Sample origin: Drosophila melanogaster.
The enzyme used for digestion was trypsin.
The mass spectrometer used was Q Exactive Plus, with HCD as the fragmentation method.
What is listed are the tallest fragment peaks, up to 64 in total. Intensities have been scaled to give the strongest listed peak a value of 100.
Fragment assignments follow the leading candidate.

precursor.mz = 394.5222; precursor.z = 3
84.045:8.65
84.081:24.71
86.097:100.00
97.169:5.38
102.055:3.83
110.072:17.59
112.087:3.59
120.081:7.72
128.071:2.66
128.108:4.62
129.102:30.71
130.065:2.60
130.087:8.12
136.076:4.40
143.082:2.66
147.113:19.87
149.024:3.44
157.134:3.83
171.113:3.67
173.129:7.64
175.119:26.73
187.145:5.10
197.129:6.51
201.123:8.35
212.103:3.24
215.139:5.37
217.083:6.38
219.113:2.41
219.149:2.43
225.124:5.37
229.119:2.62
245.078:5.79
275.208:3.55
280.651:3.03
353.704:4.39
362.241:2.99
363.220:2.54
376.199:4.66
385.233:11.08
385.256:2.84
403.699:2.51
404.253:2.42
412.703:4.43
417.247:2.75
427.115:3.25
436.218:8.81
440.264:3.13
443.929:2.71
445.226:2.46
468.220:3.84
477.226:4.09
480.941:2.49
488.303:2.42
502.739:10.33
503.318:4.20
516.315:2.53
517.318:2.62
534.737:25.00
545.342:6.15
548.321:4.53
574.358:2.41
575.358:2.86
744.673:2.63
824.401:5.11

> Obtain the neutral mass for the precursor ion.
Result 1180.545 Da; calc: (m/z − 1.00728) × 3.

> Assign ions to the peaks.
147.113 y1+ +K, 275.208 y2+ +K, 362.241 y3+ +S, 548.321 y4+ +W, 824.401 y6+ +EM(+15.99), 412.703 y6++, 477.226 y7++ +E, 534.737 y8++ +D, 229.119 b2+ +ID, 129.102 y1-H2O+, 130.087 y1-NH3+, 403.699 y6-H2O++, 445.226 y7-CH4SO++, 468.220 y7-H2O++, 502.739 y8-CH4SO++, 201.123 a2+, 84.045 imm E-H2O, 84.081 imm K-NH3, 86.097 imm L/I, 102.055 imm E

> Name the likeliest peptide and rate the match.
IDEEM(+15.99)WSKK
Estimated confidence: 99%
Other possibilities: -